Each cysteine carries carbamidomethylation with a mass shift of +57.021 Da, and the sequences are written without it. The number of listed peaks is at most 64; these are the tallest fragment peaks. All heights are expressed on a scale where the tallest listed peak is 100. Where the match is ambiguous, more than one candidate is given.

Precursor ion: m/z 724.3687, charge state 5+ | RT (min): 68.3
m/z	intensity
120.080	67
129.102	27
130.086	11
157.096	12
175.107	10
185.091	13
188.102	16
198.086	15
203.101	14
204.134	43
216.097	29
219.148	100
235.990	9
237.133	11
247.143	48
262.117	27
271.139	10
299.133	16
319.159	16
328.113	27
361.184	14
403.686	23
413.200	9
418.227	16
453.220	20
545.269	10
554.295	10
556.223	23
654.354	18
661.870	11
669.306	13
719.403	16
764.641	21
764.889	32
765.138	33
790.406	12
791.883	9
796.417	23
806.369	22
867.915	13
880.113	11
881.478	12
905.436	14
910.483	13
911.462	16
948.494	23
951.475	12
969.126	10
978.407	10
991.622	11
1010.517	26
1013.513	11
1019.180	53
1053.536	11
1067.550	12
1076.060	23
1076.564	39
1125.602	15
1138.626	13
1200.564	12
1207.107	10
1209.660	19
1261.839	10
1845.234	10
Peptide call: VFNTTPDDLDLHVIYDVSHNIAKVEQHVVDGK (confident, 99%)
Elemental formula: C161H249N43O52 | Precursor error: -2.5 ppm | Share of listed intensity explained: 67% | Protein match: RNA-splicing ligase RtcB homolog (RTCB, Q9Y3I0) | Species: Homo sapiens | Measured neutral mass: 3616.807 Da | Stretches of unproven order: V1-F2, P6-D7, D8-L11, I14-V17, S18-N20, E25-Q26, H27-V28, G31-K32
Peak annotations: 120.08 (imm F) | 129.10 (y1-H2O) | 130.09 (y1-NH3) | 175.11 (int(TT-CO)) | 185.09 (int(TT-H2O)) | 188.10 (int(NT-CO)) | 198.09 (int(NT-H2O)) | 203.10 (int(TT)) | 204.13 (y2) | 216.10 (int(NT)) | 219.15 (a2) | 237.13 (int(HV)) | 247.14 (b2) | 262.12 (int(FN)) | 319.16 (y3) | 328.11 (int(PDD)) | 361.18 (b3) | 418.23 (y4) | 545.27 (b5-H2O) | 554.30 (y15 3+) | 556.22 (int(PDDLD)) | 654.35 (y6) | 661.87 (y12 2+) | 669.31 (int(PDDLDL)) | 796.42 (y21 3+) | 911.46 (y8) | 948.49 (y25 3+) | 1010.52 (y9) | 1019.18 (y27 3+) | 1067.55 (b28 3+) | 1076.06 (y19 2+) | 1076.56 (y19 2+ isotope) | 1125.60 (y20 2+) | 1138.63 (y10) | 1209.66 (y11)

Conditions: Species of origin: Homo sapiens. The enzyme used for digestion was trypsin. Fragmentation method: HCD.